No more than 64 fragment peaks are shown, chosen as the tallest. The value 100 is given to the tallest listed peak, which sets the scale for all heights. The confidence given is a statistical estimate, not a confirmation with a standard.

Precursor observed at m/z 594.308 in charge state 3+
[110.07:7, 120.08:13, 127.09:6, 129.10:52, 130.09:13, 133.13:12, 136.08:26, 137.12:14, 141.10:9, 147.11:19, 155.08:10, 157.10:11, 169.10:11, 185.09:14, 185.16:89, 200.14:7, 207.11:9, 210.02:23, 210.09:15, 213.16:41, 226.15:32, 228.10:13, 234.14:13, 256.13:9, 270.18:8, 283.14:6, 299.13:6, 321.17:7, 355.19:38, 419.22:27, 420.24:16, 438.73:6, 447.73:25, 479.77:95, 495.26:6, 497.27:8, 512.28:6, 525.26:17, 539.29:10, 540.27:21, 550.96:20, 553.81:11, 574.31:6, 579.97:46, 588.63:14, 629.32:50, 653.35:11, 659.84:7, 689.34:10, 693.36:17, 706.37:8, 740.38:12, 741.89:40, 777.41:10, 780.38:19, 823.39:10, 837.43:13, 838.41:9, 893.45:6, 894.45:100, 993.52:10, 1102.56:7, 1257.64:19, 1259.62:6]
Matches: {"[Carbamyl]-SPAPKPSDLRPGDVSSK": 0.99}
Modified residues: carbamylation on the N-terminus; Formula: C75H125N23O27; Theoretical neutral mass: 1779.9115 Da; Backbone bonds with an ion: 10 of 16; Protein: Caldesmon (CALD1, Q05682); Location: 759-775; Taxon: Homo sapiens
Fragment matches: y1-H2O = 129.10, y1-NH3 = 130.09, y1 = 147.11, b2-H2O = 210.09, b2 = 228.10, y2 = 234.14, b3 = 299.13, y3 = 321.17, y4 = 420.24, y9++ = 479.77, PKPSD internal = 525.26, y16+++ = 550.96, prec-NH3+++ = 588.63, y12++ = 629.32, y7 = 689.34, y14++ = 741.89, y15++ = 777.41, b8 = 823.39, y12 = 1257.64

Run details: The sample originates from Homo sapiens. Sample details: material: cultured cells; method: SILAC triplex (light, medium, heavy), Q Exactive HCD DDA; mixed cell types: embryonic stem cells, embryonic stem cell-derived MSC, bone marrow-derived MSC; extract: nuclear protein fraction; fraction: 11. Digestion was done with trypsin. Fragmentation method: HCD.